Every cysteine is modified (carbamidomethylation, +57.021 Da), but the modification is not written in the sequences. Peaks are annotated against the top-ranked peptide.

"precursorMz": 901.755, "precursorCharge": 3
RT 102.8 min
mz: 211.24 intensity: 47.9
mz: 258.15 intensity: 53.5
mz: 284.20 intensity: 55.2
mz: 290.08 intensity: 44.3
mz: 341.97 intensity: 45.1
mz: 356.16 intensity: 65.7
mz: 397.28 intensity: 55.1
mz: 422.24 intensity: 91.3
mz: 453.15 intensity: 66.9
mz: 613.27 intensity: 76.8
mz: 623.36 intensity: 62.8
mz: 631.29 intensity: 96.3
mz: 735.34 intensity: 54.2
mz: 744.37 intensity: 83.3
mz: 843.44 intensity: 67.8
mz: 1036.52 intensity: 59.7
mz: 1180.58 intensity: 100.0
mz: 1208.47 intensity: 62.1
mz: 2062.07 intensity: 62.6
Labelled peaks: 1180.58 is y11, 631.29 is b5, 422.24 is y3, 744.37 is b6, 613.27 is b5-H2O, 843.44 is b7, 453.15 is internal YCE, 356.16 is b3, 1036.52 is y9, 258.15 is y2-NH3, 290.08 is internal CE
Likeliest peptide: (ac)-ANQQFLVYCEIDGSGNGWTVFQK (40%)
Precursor neutral mass: 2702.243 Da

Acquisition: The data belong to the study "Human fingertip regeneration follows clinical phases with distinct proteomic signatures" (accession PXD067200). Species: Homo sapiens. Experimental condition: material: wound fluid; clinical group: fingertip amputation wound; treatment: silicone finger cap. The digest was prepared with trypsin. MS used: Q Exactive HF.